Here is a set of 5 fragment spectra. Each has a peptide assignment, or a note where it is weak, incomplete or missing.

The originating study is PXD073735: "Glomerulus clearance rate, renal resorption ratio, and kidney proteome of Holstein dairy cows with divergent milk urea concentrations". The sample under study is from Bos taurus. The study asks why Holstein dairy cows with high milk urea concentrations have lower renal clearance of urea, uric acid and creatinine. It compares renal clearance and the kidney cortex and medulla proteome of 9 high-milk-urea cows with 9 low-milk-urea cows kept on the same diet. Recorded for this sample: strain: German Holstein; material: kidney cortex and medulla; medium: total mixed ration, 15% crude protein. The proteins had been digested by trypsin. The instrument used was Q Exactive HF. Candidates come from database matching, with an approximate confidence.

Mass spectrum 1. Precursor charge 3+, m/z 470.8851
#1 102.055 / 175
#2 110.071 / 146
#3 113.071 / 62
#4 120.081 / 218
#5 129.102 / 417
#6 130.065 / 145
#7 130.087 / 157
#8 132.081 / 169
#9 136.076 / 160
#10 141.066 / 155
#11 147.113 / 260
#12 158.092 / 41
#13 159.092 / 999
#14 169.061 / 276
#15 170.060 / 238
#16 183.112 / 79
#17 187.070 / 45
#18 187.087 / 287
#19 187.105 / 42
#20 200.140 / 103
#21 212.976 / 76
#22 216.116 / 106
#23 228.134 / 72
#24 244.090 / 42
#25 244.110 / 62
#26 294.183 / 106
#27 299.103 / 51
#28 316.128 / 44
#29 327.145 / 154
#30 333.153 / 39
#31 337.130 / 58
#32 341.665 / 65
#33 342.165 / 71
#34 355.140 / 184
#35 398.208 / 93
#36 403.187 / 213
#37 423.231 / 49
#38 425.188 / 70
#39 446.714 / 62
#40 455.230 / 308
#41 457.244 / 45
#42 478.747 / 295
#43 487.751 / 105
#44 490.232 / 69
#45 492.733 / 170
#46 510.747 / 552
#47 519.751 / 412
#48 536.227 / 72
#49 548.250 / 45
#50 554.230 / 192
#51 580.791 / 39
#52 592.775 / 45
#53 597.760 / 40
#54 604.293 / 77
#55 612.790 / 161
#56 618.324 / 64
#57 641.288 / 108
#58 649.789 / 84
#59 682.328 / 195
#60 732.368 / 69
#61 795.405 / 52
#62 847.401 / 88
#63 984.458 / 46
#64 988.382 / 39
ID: EGWENLKEMM[+15.9949]K
ID confidence: 55%
Alternative assignments: EGWENLKEM[+15.9949]MK [40%]
These differ only in where the modification sits.
Source protein: medium-chain acyl-CoA ligase (ACSM3, F1MES1); Position in protein: 203-213; Measured neutral mass: 1409.633 Da
Ions assigned under the best match: 159.092 -> imm(W), 510.747 -> y8-H2O++, 129.102 -> y1-H2O, 519.751 -> y8++, 455.230 -> y7++, 169.061 -> b2-H2O, 147.113 -> y1, 682.328 -> y5, 554.230 -> y4, 355.140 -> b3-H2O, 102.055 -> a1, 612.790 -> y9++, 130.087 -> y1-NH3, 487.751 -> y8-CH4SO++, 398.208 -> y6++, 536.227 -> y4-H2O, 425.188 -> y3, 490.232 -> y4-CH4SO, 341.665 -> y5++, 618.324 -> y5-CH4SO, 244.110 -> int(GW), 446.714 -> y7-NH3++, 795.405 -> y6, 423.231 -> y7-CH4SO++, 187.070 -> b2, 316.128 -> int(WE), 244.090 -> int(EN), 580.791 -> y9-CH4SO++, 333.153 -> y5-NH3++
Looks chimeric with: LNAEHDGAFYFK (3+, m/z 471.23): 228.134 -> b2, 294.183 -> y2, 457.244 -> y3, 732.368 -> y6, 847.401 -> y7, 984.458 -> y8

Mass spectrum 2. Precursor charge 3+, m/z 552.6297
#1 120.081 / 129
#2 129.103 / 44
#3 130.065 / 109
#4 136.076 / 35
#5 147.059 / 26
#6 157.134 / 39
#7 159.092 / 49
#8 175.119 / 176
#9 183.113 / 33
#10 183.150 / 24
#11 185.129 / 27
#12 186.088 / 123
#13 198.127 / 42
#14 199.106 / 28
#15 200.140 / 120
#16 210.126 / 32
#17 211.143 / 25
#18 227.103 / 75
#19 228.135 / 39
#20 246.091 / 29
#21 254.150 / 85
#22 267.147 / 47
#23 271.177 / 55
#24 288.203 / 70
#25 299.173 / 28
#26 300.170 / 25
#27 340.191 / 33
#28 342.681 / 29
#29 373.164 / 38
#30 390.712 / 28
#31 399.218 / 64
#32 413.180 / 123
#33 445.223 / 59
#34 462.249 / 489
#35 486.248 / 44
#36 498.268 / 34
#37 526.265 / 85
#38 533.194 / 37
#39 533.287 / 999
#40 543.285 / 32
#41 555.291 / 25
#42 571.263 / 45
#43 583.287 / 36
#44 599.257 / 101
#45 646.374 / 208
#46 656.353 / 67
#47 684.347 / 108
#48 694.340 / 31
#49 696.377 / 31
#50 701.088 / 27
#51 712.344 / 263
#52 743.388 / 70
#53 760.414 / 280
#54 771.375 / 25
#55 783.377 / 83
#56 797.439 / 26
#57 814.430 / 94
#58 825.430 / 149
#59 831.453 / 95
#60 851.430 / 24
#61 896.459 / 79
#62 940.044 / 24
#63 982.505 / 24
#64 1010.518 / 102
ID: IPEWWLANIAC[+71.0371]LR
ID confidence: 99%
Error: +1.1 ppm; Bond coverage: 11 of 12; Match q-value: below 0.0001; Source protein: medium-chain acyl-CoA ligase (ACSM3, F1MES1); Position in protein: 130-142; Measured neutral mass: 1654.867 Da
Ions assigned: 533.287 -> y4, 462.249 -> y3, 760.414 -> y6, 712.344 -> b5, 646.374 -> y5, 175.119 -> y1, 825.430 -> b6, 186.088 -> int(AN), 413.180 -> int(PEW), 200.140 -> int(NI-CO), 684.347 -> a5, 1010.518 -> b8, 831.453 -> y7, 814.430 -> y7-NH3, 526.265 -> b4, 783.377 -> int(PEWWLA), 896.459 -> b7, 227.103 -> int(PE), 288.203 -> y2, 743.388 -> y6-NH3, 445.223 -> y3-NH3, 271.177 -> y2-NH3, 159.092 -> imm(W), 267.147 -> y4++, 486.248 -> int(WWL), 228.135 -> int(NI), 157.134 -> int(LA-CO), 373.164 -> int(WW), 498.268 -> a4, 340.191 -> b3, 694.340 -> b5-H2O, 246.091 -> int(AC[+71.0371]), 199.106 -> int(PE-CO), 299.173 -> int(LAN), 185.129 -> int(LA), 797.439 -> a6, 211.143 -> b2, 300.170 -> int(WL), 183.150 -> a2

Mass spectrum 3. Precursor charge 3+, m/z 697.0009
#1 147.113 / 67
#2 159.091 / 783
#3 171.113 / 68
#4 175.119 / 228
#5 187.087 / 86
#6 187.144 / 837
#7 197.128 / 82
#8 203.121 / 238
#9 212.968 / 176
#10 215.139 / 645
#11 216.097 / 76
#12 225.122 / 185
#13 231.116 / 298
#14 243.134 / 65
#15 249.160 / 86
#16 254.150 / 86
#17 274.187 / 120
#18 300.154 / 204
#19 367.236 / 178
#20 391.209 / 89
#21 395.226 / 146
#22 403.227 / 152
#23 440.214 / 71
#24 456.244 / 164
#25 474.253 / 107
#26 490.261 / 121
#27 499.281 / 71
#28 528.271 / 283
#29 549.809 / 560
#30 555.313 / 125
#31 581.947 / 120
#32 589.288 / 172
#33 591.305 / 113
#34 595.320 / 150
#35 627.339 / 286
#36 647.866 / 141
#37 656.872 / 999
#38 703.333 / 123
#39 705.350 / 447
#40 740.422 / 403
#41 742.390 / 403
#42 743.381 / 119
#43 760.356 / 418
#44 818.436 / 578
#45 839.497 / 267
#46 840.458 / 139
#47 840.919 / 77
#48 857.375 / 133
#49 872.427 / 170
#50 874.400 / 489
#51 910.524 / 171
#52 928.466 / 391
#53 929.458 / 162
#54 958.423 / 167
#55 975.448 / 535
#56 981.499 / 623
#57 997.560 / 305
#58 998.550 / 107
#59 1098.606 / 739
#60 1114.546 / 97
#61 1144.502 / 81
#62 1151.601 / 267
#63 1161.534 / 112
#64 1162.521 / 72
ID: KPSNPAFWWTNGNGEEVR
ID confidence: 99%
Error: -0.2 ppm; Bond coverage: 11 of 17; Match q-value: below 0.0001; Source protein: medium-chain acyl-CoA ligase (ACSM3, F1MES1); Position in protein: 77-94; Measured neutral mass: 2087.981 Da
Ions assigned: 159.091 -> imm(W), 975.448 -> y9, 874.400 -> y8, 760.356 -> y7, 742.390 -> b7, 928.466 -> b8, 175.119 -> y1, 589.288 -> y5, 958.423 -> y9-NH3, 403.227 -> y3, 595.320 -> b6, 857.375 -> y8-NH3, 703.333 -> y6, 274.187 -> y2, 1161.534 -> y10, 1114.546 -> b9, 1144.502 -> y10-NH3
Looks chimeric with: ELGLYLNTSGQAK (2+, m/z 697.37): 147.113 -> y1, 243.134 -> b2, 300.154 -> b3, 490.261 -> y5, 591.305 -> y6, 705.350 -> y7, 818.436 -> y8, 981.499 -> y9, 1151.601 -> y11

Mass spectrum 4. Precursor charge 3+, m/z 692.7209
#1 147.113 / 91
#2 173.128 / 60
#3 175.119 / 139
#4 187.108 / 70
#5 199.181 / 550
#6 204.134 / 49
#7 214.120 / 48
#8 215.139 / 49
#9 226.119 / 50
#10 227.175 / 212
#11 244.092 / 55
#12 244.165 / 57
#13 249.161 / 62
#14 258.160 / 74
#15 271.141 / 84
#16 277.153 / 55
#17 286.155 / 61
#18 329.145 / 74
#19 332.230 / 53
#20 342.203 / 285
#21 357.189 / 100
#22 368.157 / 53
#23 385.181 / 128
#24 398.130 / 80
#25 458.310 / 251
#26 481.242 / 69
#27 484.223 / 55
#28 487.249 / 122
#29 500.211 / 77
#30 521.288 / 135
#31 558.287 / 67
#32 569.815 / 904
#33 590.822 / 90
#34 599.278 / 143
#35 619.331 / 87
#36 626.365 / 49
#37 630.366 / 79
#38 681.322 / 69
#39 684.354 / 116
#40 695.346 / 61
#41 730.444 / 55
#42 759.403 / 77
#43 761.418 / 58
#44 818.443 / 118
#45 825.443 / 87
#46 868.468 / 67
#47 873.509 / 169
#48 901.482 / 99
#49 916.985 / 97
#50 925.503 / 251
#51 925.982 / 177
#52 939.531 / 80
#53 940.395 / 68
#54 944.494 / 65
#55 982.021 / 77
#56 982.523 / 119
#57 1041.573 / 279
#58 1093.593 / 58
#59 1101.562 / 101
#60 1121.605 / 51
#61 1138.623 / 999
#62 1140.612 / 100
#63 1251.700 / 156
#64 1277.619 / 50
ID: ILDVNGNVLPPGKEGDIGIR
ID confidence: 99%
Error: +1.6 ppm; Bond coverage: 12 of 19; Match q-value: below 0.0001; Source protein: medium-chain acyl-CoA ligase (ACSM3, F1MES1); Position in protein: 409-428; Measured neutral mass: 2075.141 Da
Ions assigned: 1138.623 -> y11, 569.815 -> y11++, 199.181 -> a2, 342.203 -> b3, 1041.573 -> y10, 458.310 -> y4, 925.503 -> y18++, 227.175 -> b2, 1251.700 -> y12, 175.119 -> y1, 521.288 -> y10++, 385.181 -> int(VNGN), 982.523 -> y19++ M+1, 818.443 -> y16++, 916.985 -> y18-NH3++, 825.443 -> b8, 271.141 -> int(VNG), 630.366 -> y6, 982.021 -> y19++, 759.403 -> y7, 329.145 -> int(DVN), 761.418 -> y15++, 1121.605 -> y11-NH3, 626.365 -> y12++, 214.120 -> int(VN)

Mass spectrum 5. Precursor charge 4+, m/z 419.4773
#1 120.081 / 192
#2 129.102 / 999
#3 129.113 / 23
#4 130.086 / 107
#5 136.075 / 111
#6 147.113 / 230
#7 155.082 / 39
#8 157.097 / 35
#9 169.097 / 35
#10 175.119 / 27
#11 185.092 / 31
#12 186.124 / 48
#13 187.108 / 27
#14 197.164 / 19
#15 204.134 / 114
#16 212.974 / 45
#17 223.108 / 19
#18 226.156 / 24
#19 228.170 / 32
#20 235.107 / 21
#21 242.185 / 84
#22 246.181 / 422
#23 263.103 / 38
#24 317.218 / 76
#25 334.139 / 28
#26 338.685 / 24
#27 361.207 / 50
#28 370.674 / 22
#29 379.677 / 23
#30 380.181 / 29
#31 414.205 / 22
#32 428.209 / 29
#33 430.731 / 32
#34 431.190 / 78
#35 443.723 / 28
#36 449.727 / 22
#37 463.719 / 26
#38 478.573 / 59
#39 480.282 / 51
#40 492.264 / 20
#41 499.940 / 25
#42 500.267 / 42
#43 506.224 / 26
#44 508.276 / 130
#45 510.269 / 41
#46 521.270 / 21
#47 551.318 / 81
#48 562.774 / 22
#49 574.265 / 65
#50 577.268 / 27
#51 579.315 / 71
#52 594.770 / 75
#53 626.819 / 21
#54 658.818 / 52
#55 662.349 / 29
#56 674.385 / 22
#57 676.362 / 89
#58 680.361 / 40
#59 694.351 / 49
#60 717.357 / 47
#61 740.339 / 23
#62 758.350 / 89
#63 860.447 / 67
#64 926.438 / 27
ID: IKPGSM[+15.9949]GKPSPAFDVK
ID confidence: 99%
Error: -0.6 ppm; Bond coverage: 9 of 15; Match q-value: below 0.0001; Source protein: medium-chain acyl-CoA ligase (ACSM3, F1MES1); Position in protein: 393-408; Measured neutral mass: 1673.880 Da
Ions assigned: 129.102 -> y1-H2O, 246.181 -> y2, 147.113 -> y1, 120.081 -> imm(F), 508.276 -> y4, 130.086 -> y1-NH3, 676.362 -> y6, 242.185 -> b2, 431.190 -> int(PAFD), 579.315 -> y5, 860.447 -> y8, 574.265 -> int(PGSM[+15.9949]GK), 478.573 -> y14+++, 361.207 -> y3, 717.357 -> y14++, 500.267 -> b10++, 510.269 -> b15+++, 430.731 -> y8++, 228.170 -> y2-H2O, 334.139 -> int(AFD), 338.685 -> y6++, 521.270 -> y15+++
Looks chimeric with: M[+15.9949]KETAEAYLGK (3+, m/z 419.54): 204.134 -> y2, 317.218 -> y3, 480.282 -> y4, 506.224 -> b4, 551.318 -> y5, 680.361 -> y6